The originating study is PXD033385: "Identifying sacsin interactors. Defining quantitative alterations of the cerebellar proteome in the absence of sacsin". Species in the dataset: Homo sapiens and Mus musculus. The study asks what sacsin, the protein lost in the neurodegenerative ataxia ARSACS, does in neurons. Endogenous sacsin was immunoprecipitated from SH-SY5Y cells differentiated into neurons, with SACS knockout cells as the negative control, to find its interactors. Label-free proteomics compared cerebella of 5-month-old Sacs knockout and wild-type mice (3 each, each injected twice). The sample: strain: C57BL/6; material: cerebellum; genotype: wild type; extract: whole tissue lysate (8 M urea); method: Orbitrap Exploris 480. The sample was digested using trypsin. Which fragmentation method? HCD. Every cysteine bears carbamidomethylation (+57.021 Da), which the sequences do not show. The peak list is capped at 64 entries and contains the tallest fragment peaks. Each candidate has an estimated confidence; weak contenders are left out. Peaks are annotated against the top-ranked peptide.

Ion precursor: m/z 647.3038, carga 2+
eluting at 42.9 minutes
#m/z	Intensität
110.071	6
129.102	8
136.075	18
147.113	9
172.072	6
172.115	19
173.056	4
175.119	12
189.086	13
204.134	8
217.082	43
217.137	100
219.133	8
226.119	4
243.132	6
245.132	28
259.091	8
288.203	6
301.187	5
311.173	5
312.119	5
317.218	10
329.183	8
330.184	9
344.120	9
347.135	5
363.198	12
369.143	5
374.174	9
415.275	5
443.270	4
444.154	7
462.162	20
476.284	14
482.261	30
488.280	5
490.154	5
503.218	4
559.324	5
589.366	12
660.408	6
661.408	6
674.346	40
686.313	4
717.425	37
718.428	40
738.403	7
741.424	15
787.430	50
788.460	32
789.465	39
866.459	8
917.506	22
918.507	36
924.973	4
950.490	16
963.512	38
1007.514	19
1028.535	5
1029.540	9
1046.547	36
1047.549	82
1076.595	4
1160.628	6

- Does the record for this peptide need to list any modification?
  Yes. The peptide carries the following: formylation on S7.

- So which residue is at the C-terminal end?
  It is arginine (R).

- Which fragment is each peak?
  136.075 -> imm(Y), 173.056 -> b2+, 175.119 -> y1+, 288.203 -> y2+, 344.120 -> b4+, 488.280 -> y4+, 490.154 -> b5-NH3+, 559.324 -> y5+, 674.346 -> y6+, 787.430 -> y7+, 950.490 -> y8+, 1007.514 -> y9+

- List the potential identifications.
  DGNGYIS[Formyl]AAELR
Posterior probability: 90%

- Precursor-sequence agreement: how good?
  The calculated m/z comes out at 647.3071, for an error of -5.1 ppm.